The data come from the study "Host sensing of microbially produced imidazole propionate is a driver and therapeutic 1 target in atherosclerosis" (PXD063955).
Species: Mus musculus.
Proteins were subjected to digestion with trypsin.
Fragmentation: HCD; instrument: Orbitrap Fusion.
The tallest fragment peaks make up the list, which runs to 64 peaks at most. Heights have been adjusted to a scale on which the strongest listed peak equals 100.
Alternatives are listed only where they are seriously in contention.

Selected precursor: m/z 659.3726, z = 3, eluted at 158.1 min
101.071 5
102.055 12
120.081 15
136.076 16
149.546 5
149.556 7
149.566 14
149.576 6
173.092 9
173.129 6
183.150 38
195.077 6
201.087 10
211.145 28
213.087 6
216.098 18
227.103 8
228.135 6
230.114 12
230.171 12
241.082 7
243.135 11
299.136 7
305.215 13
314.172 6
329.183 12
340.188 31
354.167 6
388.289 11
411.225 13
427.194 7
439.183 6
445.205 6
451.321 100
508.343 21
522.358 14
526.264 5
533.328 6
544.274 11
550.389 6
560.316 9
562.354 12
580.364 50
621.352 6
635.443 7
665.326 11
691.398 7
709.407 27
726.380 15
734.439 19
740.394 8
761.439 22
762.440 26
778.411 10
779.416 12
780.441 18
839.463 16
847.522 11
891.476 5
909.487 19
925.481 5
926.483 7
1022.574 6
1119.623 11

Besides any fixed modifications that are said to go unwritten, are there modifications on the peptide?
Yes, it carries a TMTpro tag on K15.

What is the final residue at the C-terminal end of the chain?
K, that is, lysine.

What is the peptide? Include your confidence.
SQTQVISIPLEAEEK[+304.2071]
Probability correct: 90%

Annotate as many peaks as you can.
immonium Q = 101.071, immonium E = 102.055, EA-CO internal = 173.092, IP-CO internal = 183.150, EA internal = 201.087, IP internal = 211.145, b2+ = 216.098, QV internal = 228.135, QT internal = 230.114, LE internal = 243.135, b3-H2O+ = 299.136, intact tag = 305.215, LEA internal = 314.172, TQV internal = 329.183, PLE internal = 340.188, PLEA internal = 411.225, b4-H2O+ = 427.194, b4+ = 445.205, y1+ = 451.321, b5-H2O+ = 526.264, b5+ = 544.274, y7++ = 560.316, y2-H2O+ = 562.354, y2+ = 580.364, y3-H2O+ = 691.398, y3+ = 709.407, b7-H2O+ = 726.380, y4-H2O+ = 762.440, y4+ = 780.441, b8-H2O+ = 839.463, y5-H2O+ = 891.476, y5+ = 909.487, y6+ = 1022.574, y7+ = 1119.623

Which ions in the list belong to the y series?
y1, y2, y3, y4, y5, y6 and y7.

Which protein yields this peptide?
AHNAK nucleoprotein 2 (Ahnak2, A0A7N9VR94), residues 2947 to 2961.